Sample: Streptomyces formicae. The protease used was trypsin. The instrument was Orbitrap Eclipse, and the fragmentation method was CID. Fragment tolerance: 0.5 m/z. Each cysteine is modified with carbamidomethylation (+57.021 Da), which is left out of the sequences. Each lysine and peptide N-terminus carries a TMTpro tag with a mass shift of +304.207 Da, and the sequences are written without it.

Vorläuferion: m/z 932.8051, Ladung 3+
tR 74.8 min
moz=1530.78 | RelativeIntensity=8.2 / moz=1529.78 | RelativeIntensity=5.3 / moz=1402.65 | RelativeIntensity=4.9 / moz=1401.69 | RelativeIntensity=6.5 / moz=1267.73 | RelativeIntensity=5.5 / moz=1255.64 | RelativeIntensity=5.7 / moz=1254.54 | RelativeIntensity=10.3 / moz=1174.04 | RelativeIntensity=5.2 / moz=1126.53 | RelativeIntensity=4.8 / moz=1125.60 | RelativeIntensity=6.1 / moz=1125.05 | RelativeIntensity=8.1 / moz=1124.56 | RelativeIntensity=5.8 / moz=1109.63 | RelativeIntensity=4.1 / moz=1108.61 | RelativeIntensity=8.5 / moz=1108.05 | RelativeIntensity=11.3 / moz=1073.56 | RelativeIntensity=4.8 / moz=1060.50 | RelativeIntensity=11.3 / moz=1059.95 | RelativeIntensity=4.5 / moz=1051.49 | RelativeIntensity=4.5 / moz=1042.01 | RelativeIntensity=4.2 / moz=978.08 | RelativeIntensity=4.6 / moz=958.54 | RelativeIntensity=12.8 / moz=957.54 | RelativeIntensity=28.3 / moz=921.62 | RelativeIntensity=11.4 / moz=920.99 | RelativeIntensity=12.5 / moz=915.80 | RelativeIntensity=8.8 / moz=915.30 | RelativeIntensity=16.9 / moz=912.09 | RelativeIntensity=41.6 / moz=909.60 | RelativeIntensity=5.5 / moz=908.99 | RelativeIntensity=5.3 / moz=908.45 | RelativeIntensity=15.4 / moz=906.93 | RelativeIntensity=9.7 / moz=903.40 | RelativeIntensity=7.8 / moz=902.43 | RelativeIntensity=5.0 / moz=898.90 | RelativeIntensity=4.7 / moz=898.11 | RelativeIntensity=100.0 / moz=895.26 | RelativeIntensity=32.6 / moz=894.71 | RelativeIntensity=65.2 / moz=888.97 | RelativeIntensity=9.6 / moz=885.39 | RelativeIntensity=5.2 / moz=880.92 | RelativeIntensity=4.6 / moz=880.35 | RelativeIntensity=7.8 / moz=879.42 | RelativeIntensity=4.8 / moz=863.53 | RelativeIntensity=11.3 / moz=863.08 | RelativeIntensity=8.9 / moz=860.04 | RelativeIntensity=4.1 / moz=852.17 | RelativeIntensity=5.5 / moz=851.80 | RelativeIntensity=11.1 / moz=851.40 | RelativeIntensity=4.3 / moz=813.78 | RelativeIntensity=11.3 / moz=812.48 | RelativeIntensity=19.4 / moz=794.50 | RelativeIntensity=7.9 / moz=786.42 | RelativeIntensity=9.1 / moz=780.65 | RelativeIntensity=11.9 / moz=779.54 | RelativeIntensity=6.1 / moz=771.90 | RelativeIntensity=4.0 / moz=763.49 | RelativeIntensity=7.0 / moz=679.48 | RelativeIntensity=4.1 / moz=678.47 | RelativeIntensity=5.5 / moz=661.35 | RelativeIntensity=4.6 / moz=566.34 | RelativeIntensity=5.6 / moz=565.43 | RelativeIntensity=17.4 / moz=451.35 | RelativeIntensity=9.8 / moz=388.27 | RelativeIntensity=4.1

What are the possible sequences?
VGSMDYPAEFQGTSQDTLNK
Probability: 99%

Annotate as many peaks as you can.
451.35: y1
565.43: y2
566.34: y2 iso1
678.47: y3
679.48: b4
771.90: y11^2+
779.54: y4
794.50: b5
863.08: y13-H2O^2+
894.71: y5
957.54: b6
958.54: b6 iso1
1125.05: y17^2+
1125.60: b8
1126.53: b8 iso1
1254.54: b9
1255.64: b9 iso1
1267.73: y9
1401.69: b10
1402.65: b10 iso1
1529.78: b11

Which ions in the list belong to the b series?
b4, b5, b6, b8, b9, b10 and b11.